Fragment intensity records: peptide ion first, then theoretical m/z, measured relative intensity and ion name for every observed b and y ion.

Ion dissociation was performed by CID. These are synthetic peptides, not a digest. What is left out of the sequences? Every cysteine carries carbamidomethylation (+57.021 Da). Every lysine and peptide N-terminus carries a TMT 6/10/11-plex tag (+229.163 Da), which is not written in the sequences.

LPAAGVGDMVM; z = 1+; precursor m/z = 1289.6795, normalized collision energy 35
Mz 440.307 rel 1 ion b2
Mz 511.344 rel 10 ion b3
Mz 582.381 rel 16 ion b4
Mz 639.403 rel 13 ion b5
Mz 651.284 rel 1 ion y6
Mz 708.305 rel 2 ion y7
Mz 738.471 rel 22 ion b6
Mz 779.343 rel 3 ion y8
Mz 795.493 rel 7 ion b7
Mz 910.520 rel 94 ion b8
Mz 947.432 rel 68 ion y10
Mz 1041.560 rel 54 ion b9
Mz 1140.628 rel 100 ion b10

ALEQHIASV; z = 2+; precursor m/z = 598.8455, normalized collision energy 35
Mz 389.239 rel 1 ion y4
Mz 404.729 rel 92 ion b5(2+)
Mz 414.291 rel 1 ion b2
Mz 461.271 rel 77 ion b6(2+)
Mz 496.790 rel 100 ion b7(2+)
Mz 526.298 rel 8 ion y5
Mz 540.306 rel 41 ion b8(2+)
Mz 543.334 rel 10 ion b3
Mz 654.357 rel 2 ion y6
Mz 671.393 rel 24 ion b4
Mz 808.451 rel 17 ion b5
Mz 921.536 rel 3 ion b6

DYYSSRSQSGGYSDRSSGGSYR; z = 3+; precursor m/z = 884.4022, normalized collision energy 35
Mz 345.197 rel 38 ion b1
Mz 435.215 rel 100 ion y8(2+)
Mz 492.728 rel 8 ion y9(2+)
Mz 501.248 rel 8 ion b6(2+)
Mz 508.260 rel 15 ion b2
Mz 539.257 rel 15 ion y5
Mz 544.764 rel 23 ion b7(2+)
Mz 608.793 rel 8 ion b8(2+)
Mz 617.776 rel 8 ion y11(2+)
Mz 626.289 rel 23 ion y6
Mz 671.324 rel 23 ion b3
Mz 680.820 rel 8 ion b10(2+)
Mz 709.331 rel 23 ion b11(2+)
Mz 713.321 rel 62 ion y7
Mz 718.313 rel 8 ion y14(2+)
Mz 758.356 rel 62 ion b4
Mz 782.343 rel 15 ion y15(2+)
Mz 790.863 rel 15 ion b12(2+)
Mz 834.379 rel 31 ion b13(2+)
Mz 845.388 rel 15 ion b5
Mz 869.422 rel 77 ion y8
Mz 891.892 rel 92 ion b14(2+)
Mz 969.943 rel 15 ion b15(2+)
Mz 984.449 rel 15 ion y9
Mz 1001.489 rel 8 ion b6
Mz 1013.459 rel 8 ion b16(2+)
Mz 1113.996 rel 8 ion b19(2+)
Mz 1154.005 rel 38 ion y21(2+)
Mz 1216.580 rel 31 ion b8
Mz 1239.044 rel 54 ion b21(2+)
Mz 1782.777 rel 23 ion b14